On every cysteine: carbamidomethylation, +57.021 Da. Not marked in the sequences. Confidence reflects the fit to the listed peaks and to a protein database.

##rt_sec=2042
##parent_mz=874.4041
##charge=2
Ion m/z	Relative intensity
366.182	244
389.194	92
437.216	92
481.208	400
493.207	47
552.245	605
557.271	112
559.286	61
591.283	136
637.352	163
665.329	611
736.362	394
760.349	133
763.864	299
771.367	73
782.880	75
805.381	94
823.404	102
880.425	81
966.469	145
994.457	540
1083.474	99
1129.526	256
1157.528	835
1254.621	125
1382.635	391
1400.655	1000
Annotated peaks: [(591.283, "y4"), (1083.474, "y9"), (1382.635, "y12 +DAI"), (760.349, "y13(2+) +H"), (366.182, "b3 +DLH"), (481.208, "b4 +D"), (552.245, "b5 +A"), (665.329, "b6 +I"), (736.362, "b7 +A"), (823.404, "b8 +S"), (880.425, "b9 +G"), (994.457, "b10 +N"), (1157.528, "b11 +Y"), (805.381, "b8-H2O"), (966.469, "a10"), (437.216, "internal LHDA")]
Ranking:
  DLHDAIASGNYPEW(diox)K - fairly high
Modified residues: dioxidation on W14 | Calculated mass: 1746.7849 Da | Explained intensity: 68% | Bonds covered: 10 of 14 | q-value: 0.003

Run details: This sample is of Arabidopsis thaliana origin. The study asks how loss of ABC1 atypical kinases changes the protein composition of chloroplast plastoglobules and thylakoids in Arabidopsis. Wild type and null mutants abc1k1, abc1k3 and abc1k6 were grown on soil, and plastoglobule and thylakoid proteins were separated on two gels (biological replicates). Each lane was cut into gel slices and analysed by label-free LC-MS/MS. Sample details: strain: Col-0; time: 2.5 weeks growth; medium: soil, 16 hour photoperiod. Cleaved with trypsin. The mass spectrometer used for acquisition was Q Exactive.